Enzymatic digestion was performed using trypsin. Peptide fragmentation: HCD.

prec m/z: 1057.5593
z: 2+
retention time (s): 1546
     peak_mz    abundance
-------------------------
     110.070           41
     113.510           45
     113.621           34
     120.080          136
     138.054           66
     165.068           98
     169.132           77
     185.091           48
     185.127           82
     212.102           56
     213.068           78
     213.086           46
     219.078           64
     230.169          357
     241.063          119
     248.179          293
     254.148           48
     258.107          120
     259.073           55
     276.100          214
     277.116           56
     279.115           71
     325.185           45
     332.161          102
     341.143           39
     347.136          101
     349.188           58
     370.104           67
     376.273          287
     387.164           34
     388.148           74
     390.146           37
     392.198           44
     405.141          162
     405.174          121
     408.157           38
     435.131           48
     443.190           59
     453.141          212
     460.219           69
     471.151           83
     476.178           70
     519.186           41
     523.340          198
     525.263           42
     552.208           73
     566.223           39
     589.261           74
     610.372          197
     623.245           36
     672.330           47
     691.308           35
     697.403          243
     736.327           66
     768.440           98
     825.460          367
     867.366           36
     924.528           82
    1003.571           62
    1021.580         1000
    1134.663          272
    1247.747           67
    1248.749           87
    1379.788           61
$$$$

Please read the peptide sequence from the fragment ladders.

Precursor: m/z 1057.5593; charge: 2+; neutral mass: 2113.104 Da.

Starting from water plus a proton (19.018), the y series reads from the C-terminus:
y1 376.273: +357.255 = K(+229.16)
y2 523.340: +147.067 = F
y3 610.372: +87.032 = S
y4 697.403: +87.031 = S
y5 768.440: +71.037 = A
y6 825.460: +57.020 = G
y7 924.528: +99.068 = V
y8 1021.580: +97.052 = P
y9 1134.663: +113.083 = L/I
y10 1247.747: +113.084 = L/I
From the last y ion to the whole peptide (MH+): 866.36 = an open gap

The b series is read from the N-terminus and starts from a proton (1.007):
b2 185.127: +184.120 = a gap that may be A + L/I (this step gives no order)
b3 332.161: +147.034 = M(+15.99)
b4 460.219: +128.058 = Q
b5 589.261: +129.042 = E
b6 736.327: +147.066 = F
b7 867.366: +131.039 = M

From these steps alone: [184.120 Da]M(ox)QEFMLLPVGASSFK(tmt). Read L as L or I.

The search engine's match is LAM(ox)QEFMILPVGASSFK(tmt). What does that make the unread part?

Gap 184.120 -> LA (184.121)
Total: 2113.115 Da calculated, 2113.104 Da from the precursor.

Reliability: secure
Fragment ions:
376.273	y1
523.340	y2
610.372	y3
697.403	y4
768.440	y5
825.460	y6
924.528	y7
1021.580	y8
1134.663	y9
1247.747	y10
185.127	b2
332.161	b3
460.219	b4
589.261	b5
736.327	b6
867.366	b7
1003.571	y8-18
443.190	b4-17
525.263	b5-64
672.330	b6-64
219.078	int. AM(ox)
254.148	int. PVG
258.107	int. QE
276.100	int. M(ox)Q
277.116	int. EF
279.115	int. FM
325.185	int. PVGA
347.136	int. AM(ox)Q
387.164	int. QEF-18
390.146	int. EFM-18
392.198	int. FMI
405.141	int. M(ox)QE
405.174	int. QEF
408.157	int. EFM
476.178	int. AM(ox)QE
552.208	int. M(ox)QEF
120.080	Imm-F
230.169	intact tag
1248.749	y10 isotope